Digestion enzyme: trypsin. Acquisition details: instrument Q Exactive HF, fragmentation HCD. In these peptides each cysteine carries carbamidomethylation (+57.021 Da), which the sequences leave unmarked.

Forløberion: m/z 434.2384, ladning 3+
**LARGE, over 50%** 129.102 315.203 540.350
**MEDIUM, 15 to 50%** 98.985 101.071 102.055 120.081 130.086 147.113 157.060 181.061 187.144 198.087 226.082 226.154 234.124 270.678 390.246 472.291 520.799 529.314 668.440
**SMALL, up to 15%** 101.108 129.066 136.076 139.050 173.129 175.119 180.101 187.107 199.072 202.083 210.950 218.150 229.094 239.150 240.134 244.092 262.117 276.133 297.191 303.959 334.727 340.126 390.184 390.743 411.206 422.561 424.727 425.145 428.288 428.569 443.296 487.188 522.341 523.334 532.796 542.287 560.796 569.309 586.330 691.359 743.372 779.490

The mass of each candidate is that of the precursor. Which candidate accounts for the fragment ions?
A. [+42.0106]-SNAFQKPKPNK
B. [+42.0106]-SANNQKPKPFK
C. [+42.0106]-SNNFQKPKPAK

C
A count of matched b and y ions gives 4 for A, 2 for B and 13 for C.

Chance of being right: 90%
Peak assignments: 101.071 immonium Q, 101.108 immonium K, 102.055 a1, 120.081 immonium F, 129.102 y1-H2O, 130.086 y1-NH3, 147.113 y1, 218.150 y2, 226.082 b2-H2O, 226.154 int. KP, 229.094 int. NN, 234.124 int. NF-CO, 244.092 b2, 262.117 int. NF, 270.678 y5 2+, 276.133 int. FQ, 297.191 y3-H2O, 315.203 y3, 334.727 y6 2+, 340.126 b3-H2O, 390.246 y7-NH3 2+, 428.569 prec-NH3 3+, 443.296 y4, 472.291 y8 2+, 487.188 b4-H2O, 520.799 y9-NH3 2+, 529.314 y9 2+, 540.350 y5, 542.287 b9 2+, 586.330 y10 2+, 668.440 y6